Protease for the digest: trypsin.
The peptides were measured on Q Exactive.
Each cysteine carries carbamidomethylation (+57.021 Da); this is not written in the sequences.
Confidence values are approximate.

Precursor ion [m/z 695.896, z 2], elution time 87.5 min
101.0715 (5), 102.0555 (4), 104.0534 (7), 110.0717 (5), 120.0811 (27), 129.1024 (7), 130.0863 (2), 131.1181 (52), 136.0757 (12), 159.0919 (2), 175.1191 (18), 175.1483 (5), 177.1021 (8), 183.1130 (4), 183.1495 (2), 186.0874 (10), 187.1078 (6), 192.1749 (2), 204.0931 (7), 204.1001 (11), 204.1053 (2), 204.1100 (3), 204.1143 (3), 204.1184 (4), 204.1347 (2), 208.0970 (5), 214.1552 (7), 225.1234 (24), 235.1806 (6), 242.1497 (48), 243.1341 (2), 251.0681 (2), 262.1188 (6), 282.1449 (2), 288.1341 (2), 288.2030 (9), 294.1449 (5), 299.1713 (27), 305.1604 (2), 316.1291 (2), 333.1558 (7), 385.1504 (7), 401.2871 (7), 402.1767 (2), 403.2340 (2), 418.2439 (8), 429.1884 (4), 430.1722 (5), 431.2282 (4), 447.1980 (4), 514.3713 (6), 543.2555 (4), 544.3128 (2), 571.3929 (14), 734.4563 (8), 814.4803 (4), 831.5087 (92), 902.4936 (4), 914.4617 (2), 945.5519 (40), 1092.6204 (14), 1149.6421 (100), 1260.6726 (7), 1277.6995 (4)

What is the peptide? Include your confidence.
{"IQGFNPYGLIIR": 0.99}

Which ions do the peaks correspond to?
101.0715 (imm Q) | 120.0811 (imm F) | 136.0757 (imm Y) | 175.1191 (y1+) | 186.0874 (int. QG) | 214.1552 (a2+) | 225.1234 (b2-NH3+) | 242.1497 (b2+) | 262.1188 (int. FN) | 282.1449 (b3-NH3+) | 288.2030 (y2+) | 299.1713 (b3+) | 333.1558 (int. QGF) | 401.2871 (y3+) | 431.2282 (int. PYGL) | 447.1980 (int. QGFN) | 514.3713 (y4+) | 543.2555 (b5-NH3+) | 544.3128 (int. PYGLI) | 571.3929 (y5+) | 734.4563 (y6+) | 814.4803 (y7-NH3+) | 831.5087 (y7+) | 945.5519 (y8+) | 1092.6204 (y9+) | 1149.6421 (y10+) | 1260.6726 (y11-NH3+) | 1277.6995 (y11+)

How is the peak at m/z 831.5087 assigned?
The peak at m/z 831.5087 is assigned to y7+, which represents the last 7 residues (PYGLIIR), charge 1+.